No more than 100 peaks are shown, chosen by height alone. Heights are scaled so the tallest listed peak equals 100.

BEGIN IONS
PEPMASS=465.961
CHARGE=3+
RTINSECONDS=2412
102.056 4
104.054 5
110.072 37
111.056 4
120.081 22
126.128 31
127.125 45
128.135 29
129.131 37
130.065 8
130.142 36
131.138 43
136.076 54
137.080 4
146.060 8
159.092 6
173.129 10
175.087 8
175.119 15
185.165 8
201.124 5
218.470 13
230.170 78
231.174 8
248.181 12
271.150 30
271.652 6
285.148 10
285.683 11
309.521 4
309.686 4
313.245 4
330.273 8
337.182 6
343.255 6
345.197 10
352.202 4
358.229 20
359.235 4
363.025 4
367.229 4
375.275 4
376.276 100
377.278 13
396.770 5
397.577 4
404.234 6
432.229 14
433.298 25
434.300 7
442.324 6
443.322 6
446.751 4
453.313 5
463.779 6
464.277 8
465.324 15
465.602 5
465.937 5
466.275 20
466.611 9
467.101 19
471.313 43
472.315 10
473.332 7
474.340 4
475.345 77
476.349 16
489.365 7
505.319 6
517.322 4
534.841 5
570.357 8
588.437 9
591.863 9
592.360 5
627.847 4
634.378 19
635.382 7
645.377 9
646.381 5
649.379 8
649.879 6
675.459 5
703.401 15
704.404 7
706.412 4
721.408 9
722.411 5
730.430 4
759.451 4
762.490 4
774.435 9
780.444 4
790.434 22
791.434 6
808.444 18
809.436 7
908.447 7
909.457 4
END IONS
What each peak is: 376.276 y1 | 475.345 y2 | 675.459 y4 | 762.490 y5 | 358.229 b1 | 471.313 b2 | 634.378 b3 | 721.408 b4 | 808.444 b5 | 703.401 b4-18 | 790.434 b5-18 | 443.322 a2 | 780.444 a5 | 173.129 internal-SL-28 | 201.124 internal-SL | 136.076 imm(Y) | 230.170 tag ion | 126.128 tag reporter | 127.125 tag reporter | 128.135 tag reporter | 129.131 tag reporter | 130.142 tag reporter | 131.138 tag reporter | 137.080 imm(Y) isotope | 231.174 tag ion isotope | 359.235 b1 isotope | 377.278 y1 isotope | 472.315 b2 isotope | 476.349 y2 isotope | 635.382 b3 isotope | 704.404 b4-18 isotope | 722.411 b4 isotope | 791.434 b5-18 isotope
Proposed peptide: (tmt)-QLYSSLVK(tmt), secure, 99%
PTMs: a TMT 6/10/11-plex tag on the N-terminus and a TMT 6/10/11-plex tag on K8 | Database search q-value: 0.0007 | Precursor neutral mass: 1394.861 Da

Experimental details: Material from Rattus norvegicus was analysed. Sample details: material: adenohypophysis; multiplexed conditions: negative control and GnRH (gonadorelin) treated. The peptides result from digestion with trypsin. Instrument: Q Exactive HF (fragmentation by HCD).